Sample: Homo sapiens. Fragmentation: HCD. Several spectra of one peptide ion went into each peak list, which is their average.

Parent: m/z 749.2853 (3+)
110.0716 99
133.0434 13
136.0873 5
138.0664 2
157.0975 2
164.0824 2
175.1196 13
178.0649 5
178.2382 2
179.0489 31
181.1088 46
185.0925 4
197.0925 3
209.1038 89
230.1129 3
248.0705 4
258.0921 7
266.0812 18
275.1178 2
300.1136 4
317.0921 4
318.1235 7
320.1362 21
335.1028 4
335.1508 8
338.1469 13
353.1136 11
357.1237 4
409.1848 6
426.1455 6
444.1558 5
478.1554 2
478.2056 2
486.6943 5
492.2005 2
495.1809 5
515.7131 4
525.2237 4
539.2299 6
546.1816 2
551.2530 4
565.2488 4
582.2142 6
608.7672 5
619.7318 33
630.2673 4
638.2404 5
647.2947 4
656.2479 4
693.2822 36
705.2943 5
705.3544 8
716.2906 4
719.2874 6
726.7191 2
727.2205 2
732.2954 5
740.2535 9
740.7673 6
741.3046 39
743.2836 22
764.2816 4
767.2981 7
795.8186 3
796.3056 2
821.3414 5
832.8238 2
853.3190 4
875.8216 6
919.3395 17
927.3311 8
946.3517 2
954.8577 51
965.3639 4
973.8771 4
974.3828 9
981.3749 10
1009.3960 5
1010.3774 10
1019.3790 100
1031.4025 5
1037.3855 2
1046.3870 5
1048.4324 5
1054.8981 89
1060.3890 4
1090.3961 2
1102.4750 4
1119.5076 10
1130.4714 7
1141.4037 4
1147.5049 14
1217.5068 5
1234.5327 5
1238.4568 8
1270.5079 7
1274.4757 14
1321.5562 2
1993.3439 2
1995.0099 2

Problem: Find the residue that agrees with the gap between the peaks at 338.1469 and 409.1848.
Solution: A residue mass of 71.0371, that of alanine (A), matches the observed gap of 71.0379.

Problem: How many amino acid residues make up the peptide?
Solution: A total of 18 residues.

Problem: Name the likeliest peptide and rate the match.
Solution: HAEASC[+57.0215]C[+57.0215]RPSYC[+57.0215]GQSC[+57.0215]C[+57.0215]R, 99%

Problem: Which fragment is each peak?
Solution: 175.12 -> y1; 335.15 -> y2; 495.18 -> y3; 582.21 -> y4; 767.30 -> y6; 927.33 -> y7; 1090.40 -> y8; 1274.48 -> y10; 875.82 -> y13^2+; 919.34 -> y14^2+; 954.86 -> y15^2+; 1019.38 -> y16^2+; 1054.90 -> y17^2+; 209.10 -> b2; 338.15 -> b3; 409.18 -> b4; 656.25 -> b6; 486.69 -> b8^2+; 832.82 -> b14^2+; 318.12 -> y2-17; 478.16 -> y3-17; 946.35 -> y15-17^2+; 1010.38 -> y16-18^2+; 1046.39 -> y17-17^2+; 320.14 -> b3-18; 478.21 -> b5-18; 638.24 -> b6-18; 181.11 -> a2; 743.28 -> p-18^3+; 157.10 -> internal PS-28; 185.09 -> internal PS; 248.07 -> internal SC[+57.0215]; 110.07 -> immonium H; 133.04 -> immonium C(cam)